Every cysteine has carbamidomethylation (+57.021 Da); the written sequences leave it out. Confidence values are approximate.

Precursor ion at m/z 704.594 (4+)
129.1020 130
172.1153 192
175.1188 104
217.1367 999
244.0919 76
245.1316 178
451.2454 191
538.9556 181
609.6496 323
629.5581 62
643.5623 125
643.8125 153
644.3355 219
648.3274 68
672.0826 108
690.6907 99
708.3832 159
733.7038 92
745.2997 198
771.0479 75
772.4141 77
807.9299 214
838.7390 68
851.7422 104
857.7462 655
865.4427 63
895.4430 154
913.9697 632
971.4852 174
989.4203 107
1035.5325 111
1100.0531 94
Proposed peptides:
* MLGGEEEKDPDAQKKEEERQEALR | 99%
Modified residues: none; Intensity explained: 85%; From protein: Complexin-2 (CPLX2, Q6PUV4); Location: 19-42; Measured neutral mass: 2814.347 Da
Labelled peaks:
- y1, 175.12
- y7++, 451.25
- y10++, 644.34
- y11++, 708.38
- y12++, 772.41
- y13++, 807.93
- y13+++, 538.96
- y14++, 865.44
- y15++, 913.97
- y15+++, 609.65
- y16++, 971.49
- y17++, 1035.53
- y17+++, 690.69
- y18++, 1100.05
- y18+++, 733.70
- y21+++, 838.74
- y22+++, 857.75
- y22++++, 643.56
- y23+++, 895.44
- b2, 245.13
- b9, 989.42
- a2, 217.14
- int(GGE), 244.09
- y22++++ isotope, 643.81

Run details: Sample: Homo sapiens. Sample conditions: clinical group: histologically normal; time: adult; material: spinal cord; extract: basic reversed-phase peptide fractionation; method: basic reversed-phase fractionation, LTQ Orbitrap Elite; fraction: 16. The protease here was trypsin. Ion dissociation was performed by HCD.